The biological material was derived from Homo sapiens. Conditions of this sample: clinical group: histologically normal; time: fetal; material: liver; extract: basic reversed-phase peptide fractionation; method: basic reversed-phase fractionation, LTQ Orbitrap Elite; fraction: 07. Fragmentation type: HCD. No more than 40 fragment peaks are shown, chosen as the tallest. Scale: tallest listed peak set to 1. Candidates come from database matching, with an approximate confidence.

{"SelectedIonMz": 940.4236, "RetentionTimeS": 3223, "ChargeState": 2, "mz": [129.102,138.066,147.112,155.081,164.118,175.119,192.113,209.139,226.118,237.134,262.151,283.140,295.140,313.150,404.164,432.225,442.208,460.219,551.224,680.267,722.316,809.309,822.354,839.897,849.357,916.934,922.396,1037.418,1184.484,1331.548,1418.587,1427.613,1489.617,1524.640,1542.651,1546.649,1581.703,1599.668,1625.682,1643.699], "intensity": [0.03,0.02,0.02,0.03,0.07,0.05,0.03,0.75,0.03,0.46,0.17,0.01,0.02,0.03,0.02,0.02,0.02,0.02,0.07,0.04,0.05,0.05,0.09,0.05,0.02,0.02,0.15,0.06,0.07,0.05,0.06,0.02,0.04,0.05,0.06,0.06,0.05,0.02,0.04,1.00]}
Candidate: HVPGASFFDIEEC[Carbamidomethyl]RDT (confident, 99%)
Modifications: carbamidomethylation on C13
Molecular formula: C81H118N22O28S
Monoisotopic mass: 1878.8207 Da
Precursor mass error: +6.4 ppm
Explained intensity: 78%
Bonds covered: 10 of 15
Precursor neutral mass: 1878.833 Da
Annotated peaks:
- y(4), 551.22
- y(5), 680.27
- y(6), 809.31
- y(7), 922.40
- y(8), 1037.42
- y(9), 1184.48
- y(10), 1331.55
- y(11), 1418.59
- y(13), 1546.65
- y(14), 1643.70
- y(14)^2, 822.35
- b(2), 237.13
- y(14)-18, 1625.68
- a(2), 209.14
- internal PG, 155.08
- internal PGA, 226.12
- internal PGAS, 313.15
- internal PGASF, 460.22